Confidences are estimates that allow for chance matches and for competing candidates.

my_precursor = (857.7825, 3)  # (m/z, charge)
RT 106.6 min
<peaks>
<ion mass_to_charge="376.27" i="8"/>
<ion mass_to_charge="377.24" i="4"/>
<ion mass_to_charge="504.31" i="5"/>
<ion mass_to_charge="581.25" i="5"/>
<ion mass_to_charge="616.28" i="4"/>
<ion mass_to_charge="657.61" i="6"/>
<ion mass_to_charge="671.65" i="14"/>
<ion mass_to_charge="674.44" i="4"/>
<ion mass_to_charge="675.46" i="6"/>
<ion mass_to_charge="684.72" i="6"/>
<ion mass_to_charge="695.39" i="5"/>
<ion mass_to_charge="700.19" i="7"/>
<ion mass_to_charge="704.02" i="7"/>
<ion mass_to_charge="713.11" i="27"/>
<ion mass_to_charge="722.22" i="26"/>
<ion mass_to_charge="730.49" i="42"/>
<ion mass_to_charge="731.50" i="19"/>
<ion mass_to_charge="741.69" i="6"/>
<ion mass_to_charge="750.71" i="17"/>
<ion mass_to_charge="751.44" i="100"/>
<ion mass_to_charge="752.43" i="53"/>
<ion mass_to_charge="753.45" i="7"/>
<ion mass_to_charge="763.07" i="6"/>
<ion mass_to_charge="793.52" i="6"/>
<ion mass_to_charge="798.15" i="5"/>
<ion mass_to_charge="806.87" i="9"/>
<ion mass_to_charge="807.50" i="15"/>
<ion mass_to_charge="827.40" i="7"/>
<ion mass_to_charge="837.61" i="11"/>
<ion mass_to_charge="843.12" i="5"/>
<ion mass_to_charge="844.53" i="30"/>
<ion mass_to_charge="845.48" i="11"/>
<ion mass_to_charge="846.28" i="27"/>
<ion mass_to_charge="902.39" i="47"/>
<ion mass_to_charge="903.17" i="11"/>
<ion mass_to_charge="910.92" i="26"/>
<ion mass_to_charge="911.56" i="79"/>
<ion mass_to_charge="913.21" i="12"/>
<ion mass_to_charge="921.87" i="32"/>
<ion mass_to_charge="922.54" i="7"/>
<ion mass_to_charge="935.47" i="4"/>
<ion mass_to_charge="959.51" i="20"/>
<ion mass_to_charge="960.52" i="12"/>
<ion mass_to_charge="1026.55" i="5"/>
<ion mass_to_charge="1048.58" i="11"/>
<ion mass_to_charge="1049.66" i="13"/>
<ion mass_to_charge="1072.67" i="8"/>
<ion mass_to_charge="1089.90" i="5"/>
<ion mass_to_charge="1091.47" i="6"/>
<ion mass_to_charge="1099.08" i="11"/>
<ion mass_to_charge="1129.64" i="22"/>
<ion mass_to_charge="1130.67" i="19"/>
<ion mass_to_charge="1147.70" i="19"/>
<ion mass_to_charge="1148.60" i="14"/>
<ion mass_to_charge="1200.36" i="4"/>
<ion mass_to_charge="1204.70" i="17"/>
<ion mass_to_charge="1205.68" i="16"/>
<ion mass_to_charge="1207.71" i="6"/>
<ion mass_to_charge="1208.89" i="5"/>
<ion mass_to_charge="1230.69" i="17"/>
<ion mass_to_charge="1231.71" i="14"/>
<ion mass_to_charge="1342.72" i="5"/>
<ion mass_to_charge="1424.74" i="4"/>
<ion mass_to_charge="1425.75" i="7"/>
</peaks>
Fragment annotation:
- 376.27: y1 +K[TMT6plex]
- 504.31: y2 +Q
- 730.49: y4 +PE
- 844.53: y5 +N
- 959.51: y6 +D
- 1072.67: y7 +L
- 1129.64: y8 +G
- 1230.69: y9 +T
- 910.92: y15^2
- 751.44: b4
- 935.47: b6 +PS
- 1048.58: b7 +L
- 1147.70: b8 +V
- 1204.70: b9 +G
- 671.65: b10^2 +H
- 722.22: b11^2 +T
- 750.71: b12^2 +G
- 806.87: b13^2 +L
- 921.87: b15^2 +DN
- 675.46: y10-H2O^2
- 704.02: y11-H2O^2
- 1425.75: b11-NH3
- 798.15: b13-H2O^2
- 713.11: y11^2 or b11-H2O^2
- 731.50: y4 13C
- 752.43: b4 13C
- 845.48: y5 13C
- 960.52: y6 13C
- 1148.60: b8 13C
- 1205.68: b9 13C
- 1231.71: y9 13C
Candidate peptides:
1) [TMT6plex]-FMQDPSLVGHTGLDNPEQK[TMT6plex]	99%
Calculated mass: 2570.3205 Da; Mass error: +2.0 ppm; Backbone bonds with an ion: 13 of 18; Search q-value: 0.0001; Source protein: NEDD4-binding protein 2 (N4BP2, Q86UW6); Location: 1441-1459; Precursor neutral mass: 2570.326 Da; Residues the ladder does not order: F1-D4, P5-S6, P16-E17

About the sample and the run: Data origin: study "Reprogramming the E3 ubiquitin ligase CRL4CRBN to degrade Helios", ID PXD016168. Sampled organism(s): Homo sapiens. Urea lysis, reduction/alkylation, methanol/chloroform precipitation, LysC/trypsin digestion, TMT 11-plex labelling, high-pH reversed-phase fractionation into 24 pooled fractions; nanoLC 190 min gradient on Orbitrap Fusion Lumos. Sample details: run type: fraction series; strain: Jurkat; material: cells; health: T-cell acute lymphoblastic leukemia cell line; time: 4 hours; tmt channels: vehicle (DMSO) x3, ALV1 1 µM, ALV2 1 µM; fraction: 8. Peptides were produced with trypsin as the protease. Spectra were recorded on Orbitrap Fusion Lumos using CID fragmentation. MS2 resolution: low (0.5 m/z tolerance).